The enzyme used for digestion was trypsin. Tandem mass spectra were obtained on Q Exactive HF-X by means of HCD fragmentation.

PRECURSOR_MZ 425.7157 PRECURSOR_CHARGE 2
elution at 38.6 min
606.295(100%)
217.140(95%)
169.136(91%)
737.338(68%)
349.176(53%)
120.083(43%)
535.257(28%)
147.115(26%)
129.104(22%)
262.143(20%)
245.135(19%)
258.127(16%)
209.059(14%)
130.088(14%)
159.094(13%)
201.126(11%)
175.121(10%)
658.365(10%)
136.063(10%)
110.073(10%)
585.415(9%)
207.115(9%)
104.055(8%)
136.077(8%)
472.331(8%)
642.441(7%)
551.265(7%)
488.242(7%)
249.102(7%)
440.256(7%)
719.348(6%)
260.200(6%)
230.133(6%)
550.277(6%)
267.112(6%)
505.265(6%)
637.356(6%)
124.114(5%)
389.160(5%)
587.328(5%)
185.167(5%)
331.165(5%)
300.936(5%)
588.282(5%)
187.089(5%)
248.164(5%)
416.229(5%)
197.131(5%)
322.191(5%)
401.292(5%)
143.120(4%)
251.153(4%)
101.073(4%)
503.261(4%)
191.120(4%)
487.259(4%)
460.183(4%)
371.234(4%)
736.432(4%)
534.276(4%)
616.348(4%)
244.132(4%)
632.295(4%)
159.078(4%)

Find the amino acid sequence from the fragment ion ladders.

The precursor sits at m/z 425.7157 with charge 2+, so the neutral mass is 849.417 Da.

The y ladder begins at 19.018 (water plus a proton) and is read from the C-terminus:
y1 147.115: +128.097 = K
y2 262.143: +115.028 = D
y3 349.176: +87.033 = S
y4 535.257: +186.081 = W
y5 606.295: +71.038 = A
y6 737.338: +131.043 = M
Gap from the last y ion to MH+: 113.09 = L/I

Matched to IMAWSDK, 849.405 Da calc. Note that the steps do not separate L from I.

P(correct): 99%
Interpreted peaks:
147.115  y1
262.143  y2
349.176  y3
535.257  y4
606.295  y5
737.338  y6
245.135  b2
129.104  y1-H2O
130.088  y1-NH3
244.132  y2-H2O
331.165  y3-H2O
588.282  y5-H2O
217.140  a2
230.133  int. AW-CO
258.127  int. AW
104.055  imm. M
159.094  imm. W
Apparently also in the isolation window: KPDVFAIQETK [z=3] - y2 248.164, b4 440.256, y4 505.265, b5 587.328, b6 658.365